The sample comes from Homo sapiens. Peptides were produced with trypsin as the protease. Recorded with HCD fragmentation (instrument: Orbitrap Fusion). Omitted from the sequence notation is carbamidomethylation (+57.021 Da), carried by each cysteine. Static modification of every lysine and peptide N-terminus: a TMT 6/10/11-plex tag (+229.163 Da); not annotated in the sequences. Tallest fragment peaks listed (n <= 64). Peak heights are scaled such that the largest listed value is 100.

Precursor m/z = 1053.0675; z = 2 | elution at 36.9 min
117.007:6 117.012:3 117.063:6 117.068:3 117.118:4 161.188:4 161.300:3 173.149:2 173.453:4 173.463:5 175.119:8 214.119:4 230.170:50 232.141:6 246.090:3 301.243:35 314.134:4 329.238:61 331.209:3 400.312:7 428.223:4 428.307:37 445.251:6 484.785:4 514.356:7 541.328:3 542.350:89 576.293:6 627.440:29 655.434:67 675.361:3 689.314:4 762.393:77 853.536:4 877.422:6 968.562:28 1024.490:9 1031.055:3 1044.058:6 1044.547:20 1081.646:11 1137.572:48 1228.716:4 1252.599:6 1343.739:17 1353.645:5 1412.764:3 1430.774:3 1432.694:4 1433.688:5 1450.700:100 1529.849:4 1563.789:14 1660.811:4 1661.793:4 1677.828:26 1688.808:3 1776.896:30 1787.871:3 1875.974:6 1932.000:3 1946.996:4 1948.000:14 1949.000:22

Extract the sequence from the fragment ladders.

Taking the precursor at m/z 1053.0675 with its charge of 2+, we get a neutral mass of 2104.120 Da.

y ions: C-terminus first, starting mass water plus a proton (19.018):
y1 175.119: +156.101 = R
y2 232.141: +57.022 = G
y3 331.209: +99.068 = V
y4 445.251: +114.042 = N
y5 576.293: +131.042 = M
y6 675.361: +99.068 = V
y7 762.393: +87.032 = S
y8 877.422: +115.029 = maybe D
y9 1024.490: +147.068 = F
y10 1137.572: +113.082 = L/I
y11 1252.599: +115.027 = D
y12 1353.645: +101.046 = T
y13 1450.700: +97.055 = P
y14 1563.789: +113.089 = L/I
y15 1677.828: +114.039 = N
y16 1776.896: +99.068 = V
Interval from the last y ion to the full peptide (MH+): 328.23 = V with the terminal +229.16

In the b series, reading runs from the N-terminus and begins at a proton (1.007):
b1 329.238: +328.231 = V with the terminal +229.16
b2 428.307: +99.069 = V
b3 542.350: +114.043 = N
b4 655.434: +113.084 = L/I
b6 853.536: +198.102 = possibly P + T
b7 968.562: +115.026 = D
b8 1081.646: +113.084 = L/I
b9 1228.716: +147.070 = F
b10 1343.739: +115.023 = maybe D
b11 1430.774: +87.035 = S
b12 1529.849: +99.075 = V

Together the steps give VVNLPTDLF[gap 115.023]SVMNVGR, with each open stretch written as its mass. Each L may be isoleucine.

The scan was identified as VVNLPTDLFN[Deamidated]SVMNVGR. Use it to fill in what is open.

The gap of 115.023 is N[Deamidated], calculated 115.027.
Total: 2104.119 Da calculated, 2104.120 Da from the precursor.

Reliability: almost certain
Peak assignments: 1450.70 y(13) | 542.35 b(3) | 762.39 y(7) | 655.43 b(4) | 329.24 b(1) | 230.17 intact tag | 1137.57 y(10) | 428.31 b(2) | 301.24 a(1) | 1776.90 y(16) | 627.44 a(4) | 968.56 b(7) | 1677.83 y(15) | 1044.55 parent-NH3(2+) | 1343.74 b(10) | 1563.79 y(14) | 1081.65 b(8) | 1024.49 y(9) | 175.12 y(1) | 400.31 a(2) | 514.36 a(3) | 877.42 y(8) | 1252.60 y(11) | 1044.06 parent-H2O(2+) | 232.14 y(2) | 576.29 y(5) | 445.25 y(4) | 1433.69 y(13)-H2O 13C | 1353.65 y(12) | 1228.72 b(9) | 428.22 y(4)-NH3 | 1660.81 y(15)-NH3 | 214.12 int. VN | 314.13 int. PTD | 1432.69 y(13)-H2O | 853.54 b(6) | 689.31 int. PTDLFN[Deamidated] | 1529.85 b(12) | 1430.77 b(11) | 675.36 y(6) | 246.09 int. MN | 331.21 y(3) | 1412.76 b(11)-H2O